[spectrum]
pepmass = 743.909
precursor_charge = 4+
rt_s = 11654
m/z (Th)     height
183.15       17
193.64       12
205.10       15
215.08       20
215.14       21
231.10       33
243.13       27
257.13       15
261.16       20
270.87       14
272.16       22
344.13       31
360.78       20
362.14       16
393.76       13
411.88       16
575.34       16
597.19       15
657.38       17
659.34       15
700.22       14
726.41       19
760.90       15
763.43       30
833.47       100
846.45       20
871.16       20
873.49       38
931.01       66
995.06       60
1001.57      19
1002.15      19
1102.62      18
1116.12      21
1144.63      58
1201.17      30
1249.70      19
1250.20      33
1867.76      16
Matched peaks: 833.47 y22(3+) | 931.01 y16(2+) | 995.06 y17(2+) | 1144.63 y20(2+) | 873.49 y15(2+) | 231.10 TE internal | 1250.20 y22(2+) isotope | 344.13 b3-H2O | 763.43 y20(3+) | 1201.17 y21(2+) | 243.13 EL internal | 215.14 EL-CO internal | 1116.12 y19(2+) | 871.16 y23(3+) | 215.08 b2-H2O | 1001.57 y9 | 1249.70 y22(2+) | 575.34 y5 | 362.14 b3 | 205.10 a2
Proposed peptide: MTELPLGELKDFLQSLRPSEILISSR
Chance of being right: 0.90
Calculated mass: 2971.6052 Da; Intensity explained: 68%; Cleavages seen: 10 of 25; From protein: DNA mismatch repair protein MutS (mutS, Q8KCC0); Species: Chlorobaculum tepidum; Precursor neutral mass: 2971.607 Da; Residues the ladder does not order: M1-E3, E8-L9, F12-R17, P18-I21, L22-R26

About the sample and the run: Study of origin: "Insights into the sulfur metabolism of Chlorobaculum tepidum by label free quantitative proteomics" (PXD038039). The sample analysed here came from Chlorobaculum tepidum TLS. Conditions of this sample: material: whole cell lysate; time: 40 hours post incubation. The peptides come from proteins digested with trypsin. Fragmentation was done with HCD.